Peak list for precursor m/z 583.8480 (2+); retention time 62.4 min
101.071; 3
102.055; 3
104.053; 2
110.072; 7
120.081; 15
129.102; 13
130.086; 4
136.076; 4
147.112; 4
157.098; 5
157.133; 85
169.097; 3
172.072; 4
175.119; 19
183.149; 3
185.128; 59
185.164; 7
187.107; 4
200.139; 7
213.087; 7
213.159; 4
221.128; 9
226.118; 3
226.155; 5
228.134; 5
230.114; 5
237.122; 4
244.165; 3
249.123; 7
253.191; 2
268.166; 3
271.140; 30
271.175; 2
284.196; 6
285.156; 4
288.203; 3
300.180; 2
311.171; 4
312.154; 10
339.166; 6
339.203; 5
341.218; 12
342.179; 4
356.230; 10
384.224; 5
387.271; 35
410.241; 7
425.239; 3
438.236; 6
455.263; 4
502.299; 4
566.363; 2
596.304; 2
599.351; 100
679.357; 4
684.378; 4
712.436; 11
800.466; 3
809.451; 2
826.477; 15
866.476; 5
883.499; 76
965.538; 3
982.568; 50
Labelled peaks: {"y1 +R": 175.119, "y2 +L": 288.203, "y3 +V": 387.271, "y4 +D": 502.299, "y5 +P": 599.351, "y5^2+": 300.180, "y6 +I": 712.436, "y7 +N": 826.477, "y8 +G": 883.499, "y9 +V": 982.568, "b2 +AI": 185.128, "b3 +V": 284.196, "b4 +G": 341.218, "b5 +N": 455.263, "y2-NH3": 271.175, "y7-NH3": 809.451, "y8-NH3": 866.476, "y9-NH3": 965.538, "b5-NH3": 438.236, "a2": 157.133, "internal-VG-CO": 129.102, "internal-VG": 157.098, "internal-GN": 172.072, "internal-IV-CO": 185.164, "internal-NI-CO": 200.139, "internal-PD": 213.087, "internal-IV": 213.159, "internal-NI": 228.134, "internal-VGN": 271.140, "internal-GNI": 285.156, "internal-PDV": 312.154, "internal-IVGN": 384.224, "internal-IPDV": 425.239}
Possible sequences: {"AIVGNIPDVLR": "confident"}
Modifications: none | Error: -0.4 ppm | Matched intensity: 81% | Cleavages seen: 9 of 10 | Observed mass: 1165.681 Da | Residues the ladder does not order: A1-I2

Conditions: Species sampled: Drosophila melanogaster. Peptides were produced with trypsin as the protease. Setup: Q Exactive, HCD.